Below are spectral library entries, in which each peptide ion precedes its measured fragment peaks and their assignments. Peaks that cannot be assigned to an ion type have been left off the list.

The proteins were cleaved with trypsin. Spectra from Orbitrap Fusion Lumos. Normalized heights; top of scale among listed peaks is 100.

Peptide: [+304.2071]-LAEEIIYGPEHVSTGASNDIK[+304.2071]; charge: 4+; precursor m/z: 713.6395
  451.320  100 "y1+"
  747.421  54 "b4+"
  860.504  42 "b5+"
  564.405  25 "y2+"
  973.590  13 "b6+"
  778.921  12 "b11++"
  679.429  10 "y3+"
  136.076  10 "immonium Y"
  618.379  9 "b3+"
  828.954  8 "b12++ isotope"
  489.337  7 "b2+"
  828.452  7 "b12++"
  941.995  7 "b15-H2O++"
  110.071  6 "immonium H"
  305.214  5 "tag ion"
  418.299  5 "b1+"
  317.110  5 "SND internal"
  986.525  5 "b16++"
  1021.036  4 "b17-H2O++"
  202.081  4 "SN internal"
  793.473  4 "y4+"
  871.971  4 "b13++"
  719.425  4 "a4+"
  832.511  3 "a5+"
Chance of being right: 99%